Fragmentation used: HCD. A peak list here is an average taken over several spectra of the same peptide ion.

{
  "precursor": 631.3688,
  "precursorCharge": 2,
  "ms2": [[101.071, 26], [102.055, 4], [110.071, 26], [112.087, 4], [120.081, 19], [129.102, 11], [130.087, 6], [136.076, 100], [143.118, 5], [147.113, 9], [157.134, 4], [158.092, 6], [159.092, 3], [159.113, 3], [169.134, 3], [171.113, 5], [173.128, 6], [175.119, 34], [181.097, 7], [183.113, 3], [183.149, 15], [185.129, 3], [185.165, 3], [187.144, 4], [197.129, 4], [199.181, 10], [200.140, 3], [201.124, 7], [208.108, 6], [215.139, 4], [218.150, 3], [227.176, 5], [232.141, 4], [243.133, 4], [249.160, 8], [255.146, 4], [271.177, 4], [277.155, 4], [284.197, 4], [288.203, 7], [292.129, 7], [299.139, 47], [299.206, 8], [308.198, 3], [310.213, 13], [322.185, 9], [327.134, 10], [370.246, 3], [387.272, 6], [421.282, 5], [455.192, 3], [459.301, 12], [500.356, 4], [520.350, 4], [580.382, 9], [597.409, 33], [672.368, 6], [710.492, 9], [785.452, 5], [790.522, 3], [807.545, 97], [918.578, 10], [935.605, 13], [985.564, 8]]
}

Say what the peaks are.
175.119: y1 +R, 288.203: y2 +L, 387.272: y3 +V, 500.356: y4 +L, 597.409: y5 +P, 299.206: y5^2, 710.492: y6 +L, 807.545: y7 +P, 935.605: y8 +Q, 327.134: b2 +YY, 455.192: b3 +Q, 158.092: y1-NH3, 271.177: y2-NH3, 370.246: y3-NH3, 580.382: y5-NH3, 790.522: y7-NH3, 918.578: y8-NH3, 299.139: a2, 292.129: int(YQ), 308.198: int(PLP), 310.213: int(PLV), 421.282: int(PLPL), 520.350: int(PLPLV), 101.071: imm Q, 112.087: imm R-NH3, 136.076: imm Y

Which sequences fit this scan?
- YYQPLPLVLR: 0.99